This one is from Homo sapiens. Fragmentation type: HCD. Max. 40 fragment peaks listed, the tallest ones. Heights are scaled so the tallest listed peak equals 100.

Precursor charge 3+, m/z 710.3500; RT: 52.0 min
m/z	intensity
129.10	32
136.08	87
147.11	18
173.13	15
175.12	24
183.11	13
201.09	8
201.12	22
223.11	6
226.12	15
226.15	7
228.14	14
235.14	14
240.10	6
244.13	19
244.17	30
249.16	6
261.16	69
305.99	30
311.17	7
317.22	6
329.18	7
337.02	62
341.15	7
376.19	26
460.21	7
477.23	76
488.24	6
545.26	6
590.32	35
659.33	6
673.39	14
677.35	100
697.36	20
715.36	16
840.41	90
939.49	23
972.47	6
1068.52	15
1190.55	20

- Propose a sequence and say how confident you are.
  AGVTDTGLTSSAEVYSITDNK
How sure: 99%

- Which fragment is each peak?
  y1-H2O+ 129.10; imm(Y) 136.08; y1+ 147.11; int. VT-CO 173.13; int. VT-H2O 183.11; int. AE 201.09; int. VT 201.12; b3+ 228.14; y2-NH3+ 244.13; y2+ 261.16; b4-H2O+ 311.17; b4+ 329.18; y3+ 376.19; y4-NH3+ 460.21; y4+ 477.23; b6+ 545.26; y5+ 590.32; y6-H2O+ 659.33; y6+ 677.35; b8-H2O+ 697.36; b8+ 715.36; y7+ 840.41; y8+ 939.49; b11-H2O+ 972.47; y9+ 1068.52; b13+ 1190.55

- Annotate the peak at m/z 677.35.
  m/z 677.35, ion y6+, the last 6 residues (SITDNK), charge 1+.

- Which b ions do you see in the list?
  b3, b4, b6, b8 and b13.

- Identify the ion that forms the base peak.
  The peak at m/z 677.35 is y6+: the last 6 residues (SITDNK), charge 1+.

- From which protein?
  Kelch-like protein 40 (KLHL40, Q2TBA0), residues 516 to 536.